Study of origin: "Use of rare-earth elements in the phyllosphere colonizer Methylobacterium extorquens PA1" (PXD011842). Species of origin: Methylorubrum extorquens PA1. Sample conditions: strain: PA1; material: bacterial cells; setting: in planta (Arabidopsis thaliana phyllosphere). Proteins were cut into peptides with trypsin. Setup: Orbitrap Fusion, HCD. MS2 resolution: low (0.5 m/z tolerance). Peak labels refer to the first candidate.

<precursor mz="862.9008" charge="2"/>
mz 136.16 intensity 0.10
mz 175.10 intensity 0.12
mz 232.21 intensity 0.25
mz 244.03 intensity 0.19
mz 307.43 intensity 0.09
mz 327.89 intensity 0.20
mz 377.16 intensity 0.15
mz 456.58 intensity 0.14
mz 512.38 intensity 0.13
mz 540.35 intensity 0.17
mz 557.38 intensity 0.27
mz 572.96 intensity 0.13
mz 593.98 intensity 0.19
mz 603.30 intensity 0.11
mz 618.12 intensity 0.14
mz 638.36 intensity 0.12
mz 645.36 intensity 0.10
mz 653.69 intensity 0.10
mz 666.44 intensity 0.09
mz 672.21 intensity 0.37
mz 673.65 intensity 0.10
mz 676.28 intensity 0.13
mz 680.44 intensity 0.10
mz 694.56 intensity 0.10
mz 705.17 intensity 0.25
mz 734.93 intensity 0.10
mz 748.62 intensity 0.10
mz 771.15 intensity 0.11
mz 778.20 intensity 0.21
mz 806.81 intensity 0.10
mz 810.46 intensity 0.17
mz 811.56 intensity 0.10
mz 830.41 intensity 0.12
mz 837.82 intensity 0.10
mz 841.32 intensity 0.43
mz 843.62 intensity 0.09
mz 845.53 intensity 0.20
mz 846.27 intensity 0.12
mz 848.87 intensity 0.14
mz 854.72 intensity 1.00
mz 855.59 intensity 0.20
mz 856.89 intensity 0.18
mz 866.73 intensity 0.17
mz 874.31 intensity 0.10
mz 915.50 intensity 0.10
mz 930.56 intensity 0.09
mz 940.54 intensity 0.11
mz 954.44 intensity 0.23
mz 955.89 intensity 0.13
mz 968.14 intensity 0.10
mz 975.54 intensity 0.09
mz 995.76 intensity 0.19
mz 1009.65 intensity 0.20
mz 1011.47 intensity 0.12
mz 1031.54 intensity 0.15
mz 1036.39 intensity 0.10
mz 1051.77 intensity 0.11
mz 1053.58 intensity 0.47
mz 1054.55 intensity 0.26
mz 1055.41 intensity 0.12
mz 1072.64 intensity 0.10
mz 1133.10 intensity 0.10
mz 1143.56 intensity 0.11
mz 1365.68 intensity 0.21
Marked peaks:
y(1)+	175.10
y(2)+	232.21
y(8)+	954.44
y(9)+	1053.58
b(5)+	557.38
b(6)+	672.21
b(9)+	1031.54
b(5)-NH3+	540.35
y(9)+ 13C	1054.55
Interpretation: RASIEDVMETMTEGR 90%
Modifications: none
Chemical formula: C68H117N21O27S2
Calculated monoisotopic mass: 1723.7869 Da
Mass error: +0.1 ppm
Backbone bonds with an ion: 6 of 14
Residues whose order the peaks leave open: R1-E5, M8-E9, T10-E13